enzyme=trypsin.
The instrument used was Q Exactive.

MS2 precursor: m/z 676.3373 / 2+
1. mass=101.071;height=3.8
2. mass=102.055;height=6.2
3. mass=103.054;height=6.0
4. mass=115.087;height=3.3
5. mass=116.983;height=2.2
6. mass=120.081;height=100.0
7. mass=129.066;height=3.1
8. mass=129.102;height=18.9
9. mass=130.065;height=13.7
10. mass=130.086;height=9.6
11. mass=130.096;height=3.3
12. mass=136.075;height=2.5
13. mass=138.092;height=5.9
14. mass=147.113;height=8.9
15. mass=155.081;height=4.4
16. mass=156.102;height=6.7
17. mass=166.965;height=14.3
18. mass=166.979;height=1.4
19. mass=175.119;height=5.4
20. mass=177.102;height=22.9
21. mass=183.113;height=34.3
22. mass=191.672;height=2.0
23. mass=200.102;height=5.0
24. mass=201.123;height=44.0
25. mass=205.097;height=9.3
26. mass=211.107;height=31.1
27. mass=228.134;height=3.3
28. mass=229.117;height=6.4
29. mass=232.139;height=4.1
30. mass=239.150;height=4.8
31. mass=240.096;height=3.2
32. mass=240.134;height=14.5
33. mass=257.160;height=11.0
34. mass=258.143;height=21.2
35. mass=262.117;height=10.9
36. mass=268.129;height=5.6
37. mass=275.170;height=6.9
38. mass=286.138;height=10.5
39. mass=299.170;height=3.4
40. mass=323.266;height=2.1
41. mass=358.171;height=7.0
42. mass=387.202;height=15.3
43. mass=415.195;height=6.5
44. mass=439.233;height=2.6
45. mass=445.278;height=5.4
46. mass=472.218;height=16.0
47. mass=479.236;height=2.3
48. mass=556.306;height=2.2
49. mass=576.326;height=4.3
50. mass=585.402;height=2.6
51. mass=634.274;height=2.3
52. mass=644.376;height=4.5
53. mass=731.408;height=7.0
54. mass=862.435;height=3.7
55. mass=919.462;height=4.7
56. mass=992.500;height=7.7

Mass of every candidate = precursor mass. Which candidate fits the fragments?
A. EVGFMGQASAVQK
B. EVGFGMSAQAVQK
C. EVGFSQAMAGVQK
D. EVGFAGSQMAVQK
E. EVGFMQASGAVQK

EVGFGMSAQAVQK, choice B.

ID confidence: 99%
Interpreted peaks: imm Q 101.07 | a1 102.06 | imm F 120.08 | y1-H2O 129.10 | y1-NH3 130.09 | y1 147.11 | internal GF-CO 177.10 | internal AQ 200.10 | a2 201.12 | internal GF 205.10 | b2-H2O 211.11 | internal VQ 228.13 | b2 229.12 | y2-H2O 257.16 | a3 258.14 | internal GFG 262.12 | b3-H2O 268.13 | y2 275.17 | b3 286.14 | internal QAV 299.17 | internal SAQA 358.17 | b4-H2O 415.20 | y4 445.28 | b5-H2O 472.22 | y5-NH3 556.31 | y6 644.38 | y7 731.41 | y8 862.44 | y9 919.46